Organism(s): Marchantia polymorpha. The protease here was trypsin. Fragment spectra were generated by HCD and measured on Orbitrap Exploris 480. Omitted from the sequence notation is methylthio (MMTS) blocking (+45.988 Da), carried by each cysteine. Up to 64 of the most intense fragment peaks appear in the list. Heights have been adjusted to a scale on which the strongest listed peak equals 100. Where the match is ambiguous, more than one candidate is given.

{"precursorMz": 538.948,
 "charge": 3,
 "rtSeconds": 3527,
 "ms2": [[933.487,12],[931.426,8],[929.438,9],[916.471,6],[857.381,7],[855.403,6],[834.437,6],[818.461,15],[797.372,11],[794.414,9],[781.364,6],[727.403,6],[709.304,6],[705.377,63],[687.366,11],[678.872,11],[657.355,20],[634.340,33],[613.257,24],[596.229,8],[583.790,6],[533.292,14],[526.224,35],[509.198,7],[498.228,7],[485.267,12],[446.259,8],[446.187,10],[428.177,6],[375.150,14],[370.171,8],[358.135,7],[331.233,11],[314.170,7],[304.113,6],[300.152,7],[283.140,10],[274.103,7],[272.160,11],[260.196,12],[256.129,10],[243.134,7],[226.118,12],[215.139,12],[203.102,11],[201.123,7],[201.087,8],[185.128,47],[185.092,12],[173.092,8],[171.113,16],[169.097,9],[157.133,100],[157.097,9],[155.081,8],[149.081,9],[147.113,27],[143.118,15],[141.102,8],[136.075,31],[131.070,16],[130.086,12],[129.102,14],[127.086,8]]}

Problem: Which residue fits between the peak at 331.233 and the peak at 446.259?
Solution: Observed 115.026, residue mass 115.027, matched to aspartate (D).

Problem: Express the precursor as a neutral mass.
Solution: M = (m/z − 1.00728) × 3 = 1613.822 Da.

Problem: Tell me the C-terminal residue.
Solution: That is lysine (K).

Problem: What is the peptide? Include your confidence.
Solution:
* AISPANQDIATSDAIK (99%)

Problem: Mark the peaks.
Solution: 147.113 = y1 | 260.196 = y2 | 331.233 = y3 | 446.259 = y4 | 533.292 = y5 | 634.340 = y6 | 705.377 = y7 | 818.461 = y8 | 933.487 = y9 | 185.128 = b2 | 272.160 = b3 | 797.372 = b8 | 129.102 = y1-H2O | 130.086 = y1-NH3 | 687.366 = y7-H2O | 157.133 = a2 | 141.102 = internal PA-CO | 155.081 = internal AT-H2O | 157.097 = internal SP-CO | 169.097 = internal PA | 173.092 = internal AT | 185.092 = internal SP | 201.123 = internal IS | 256.129 = internal SPA | 274.103 = internal SDA | 283.140 = internal PAN | 304.113 = internal TSD | 358.135 = internal NQD | 370.171 = internal SPAN | 375.150 = internal ATSD | 526.224 = internal PANQD

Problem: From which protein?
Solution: Dynamin-type G domain-containing protein (AXG93_3426s1280, A0A176VES3), residues 178 to 193; number of other genes with the same peptide: 1.

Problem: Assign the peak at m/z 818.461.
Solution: mz=818.461; ion=y8; description=the last 8 residues (IATSDAIK), charge 1+